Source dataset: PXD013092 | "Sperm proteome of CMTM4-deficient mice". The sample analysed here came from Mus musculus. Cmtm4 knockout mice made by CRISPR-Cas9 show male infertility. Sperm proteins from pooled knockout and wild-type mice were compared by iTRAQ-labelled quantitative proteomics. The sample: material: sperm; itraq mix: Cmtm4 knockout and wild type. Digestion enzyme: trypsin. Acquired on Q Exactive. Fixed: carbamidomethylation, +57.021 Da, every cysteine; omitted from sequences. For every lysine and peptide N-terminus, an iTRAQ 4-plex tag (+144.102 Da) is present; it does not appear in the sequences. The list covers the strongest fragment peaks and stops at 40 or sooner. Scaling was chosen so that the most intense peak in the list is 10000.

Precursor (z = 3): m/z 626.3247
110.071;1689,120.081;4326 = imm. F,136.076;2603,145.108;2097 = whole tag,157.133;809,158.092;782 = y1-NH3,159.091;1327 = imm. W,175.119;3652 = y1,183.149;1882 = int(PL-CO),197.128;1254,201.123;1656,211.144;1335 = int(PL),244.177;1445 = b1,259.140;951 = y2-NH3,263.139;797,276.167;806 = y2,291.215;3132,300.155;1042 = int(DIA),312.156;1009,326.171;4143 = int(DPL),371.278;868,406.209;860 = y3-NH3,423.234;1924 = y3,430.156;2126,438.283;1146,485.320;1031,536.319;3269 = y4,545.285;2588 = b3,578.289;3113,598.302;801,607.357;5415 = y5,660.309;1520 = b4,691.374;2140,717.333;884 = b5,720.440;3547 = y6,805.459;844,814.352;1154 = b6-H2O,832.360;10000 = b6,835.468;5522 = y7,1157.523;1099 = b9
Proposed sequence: VWDN(+0.98)GDPLDIALFTR
Assignment confidence: 99%
Other possibilities: none close
Precursor mass error: +1.8 ppm; Bond coverage: 12 of 14; Taxon: Mus musculus; Precursor neutral mass: 1875.952 Da; Order not fixed by the main ion series: W2-D3, P7-L8